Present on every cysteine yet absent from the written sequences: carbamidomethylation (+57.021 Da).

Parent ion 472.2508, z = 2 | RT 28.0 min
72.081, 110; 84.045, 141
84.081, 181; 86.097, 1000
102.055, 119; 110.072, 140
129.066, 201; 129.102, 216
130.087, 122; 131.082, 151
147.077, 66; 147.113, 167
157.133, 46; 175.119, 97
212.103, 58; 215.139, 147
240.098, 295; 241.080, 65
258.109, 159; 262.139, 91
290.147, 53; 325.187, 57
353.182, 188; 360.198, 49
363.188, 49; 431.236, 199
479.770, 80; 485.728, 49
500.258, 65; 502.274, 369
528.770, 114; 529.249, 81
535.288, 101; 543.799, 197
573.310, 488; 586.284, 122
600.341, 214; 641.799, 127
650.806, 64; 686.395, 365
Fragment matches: 84.045 = imm. E-H2O; 86.097 = imm. L/I; 102.055 = a1; 175.119 = y1; 240.098 = b2-H2O; 241.080 = b2-NH3; 258.109 = b2; 353.182 = b3-H2O; 360.198 = y3; 431.236 = y4; 502.274 = y5; 573.310 = y6; 686.395 = y7
Suggested sequence: EQLAAANAR
ID confidence: secure, 99%
PTMs: none
Monoisotopic mass: 942.4883 Da
Cleavages seen: 6 of 8
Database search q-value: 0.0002
Source protein: OmpA family protein (PBR_0350, D8DY01)
Protein's organism: Segatella baroniae

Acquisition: Derived from Segatella baroniae B14. Recorded for this sample: strain: B14; material: cells; medium: M2-B. Digestion of the proteins employed trypsin. Acquisition details: instrument Q Exactive HF, fragmentation HCD.